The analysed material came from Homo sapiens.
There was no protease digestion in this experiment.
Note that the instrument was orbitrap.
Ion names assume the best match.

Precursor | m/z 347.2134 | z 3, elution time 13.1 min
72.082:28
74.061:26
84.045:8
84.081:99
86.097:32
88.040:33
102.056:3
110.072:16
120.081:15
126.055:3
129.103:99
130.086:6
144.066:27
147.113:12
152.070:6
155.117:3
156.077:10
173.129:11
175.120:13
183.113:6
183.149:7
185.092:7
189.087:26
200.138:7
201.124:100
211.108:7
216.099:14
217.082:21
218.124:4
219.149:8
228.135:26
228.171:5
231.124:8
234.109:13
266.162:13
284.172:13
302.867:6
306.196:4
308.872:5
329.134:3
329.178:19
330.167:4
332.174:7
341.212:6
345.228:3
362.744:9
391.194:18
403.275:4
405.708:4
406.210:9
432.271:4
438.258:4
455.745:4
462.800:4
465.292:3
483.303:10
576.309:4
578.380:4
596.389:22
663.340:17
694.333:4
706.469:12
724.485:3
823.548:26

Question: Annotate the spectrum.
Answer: 147.113 is y1; 74.061 is y1²⁺; 284.172 is y2; 483.303 is y4; 596.389 is y5; 724.485 is y6; 362.744 is y6²⁺; 823.548 is y7; 462.800 is y8²⁺; 308.872 is y8³⁺; 217.082 is b2; 129.103 is y1-H2O; 130.086 is y1-NH3; 266.162 is y2-H2O; 465.292 is y4-H2O; 438.258 is b8-H2O²⁺; 88.040 is a1; 189.087 is a2; 341.212 is precursor-H2O³⁺; 72.082 is imm V; 84.081 is imm K-NH3; 86.097 is imm L/I; 110.072 is imm H

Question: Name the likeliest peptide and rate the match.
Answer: DTVKLAKHK
Conf.: almost certain, 99%
Also possible: n/a